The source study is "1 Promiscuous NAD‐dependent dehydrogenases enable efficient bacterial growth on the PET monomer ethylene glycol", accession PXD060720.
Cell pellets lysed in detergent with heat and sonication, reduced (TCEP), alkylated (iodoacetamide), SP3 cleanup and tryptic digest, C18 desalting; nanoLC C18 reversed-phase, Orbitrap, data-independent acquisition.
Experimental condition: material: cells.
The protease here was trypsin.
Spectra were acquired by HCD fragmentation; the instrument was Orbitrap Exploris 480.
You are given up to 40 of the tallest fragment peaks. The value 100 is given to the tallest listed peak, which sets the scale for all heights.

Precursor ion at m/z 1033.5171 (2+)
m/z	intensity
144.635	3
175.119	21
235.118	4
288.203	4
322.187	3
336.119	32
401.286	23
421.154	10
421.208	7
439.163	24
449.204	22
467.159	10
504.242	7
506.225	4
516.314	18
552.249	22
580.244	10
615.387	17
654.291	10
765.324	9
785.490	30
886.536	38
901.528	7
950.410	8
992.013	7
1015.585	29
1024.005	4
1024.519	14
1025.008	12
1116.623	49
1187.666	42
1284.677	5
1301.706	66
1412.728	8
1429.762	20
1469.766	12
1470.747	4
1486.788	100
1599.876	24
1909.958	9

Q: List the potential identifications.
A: MN[+0.9840]GYLGQNATETGLVDLLR, 98%

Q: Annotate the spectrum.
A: 1486.79 = y14, 1301.71 = y12, 1116.62 = y10, 1187.67 = y11, 886.54 = y8, 336.12 = internal N[+0.9840]GY, 785.49 = y7, 1015.59 = y9, 1599.88 = y15, 439.16 = a4, 401.29 = y3, 449.20 = internal N[+0.9840]GYL, 552.25 = a5, 175.12 = y1, 1429.76 = y13, 516.31 = y4, 615.39 = y5, 1024.52 = precursor-H2O²⁺, 1469.77 = y14-NH3, 1025.01 = precursor-NH3²⁺, 580.24 = b5, 467.16 = b4, 765.32 = b7, 1412.73 = y13-NH3, 950.41 = b9, 1284.68 = y12-NH3, 288.20 = y2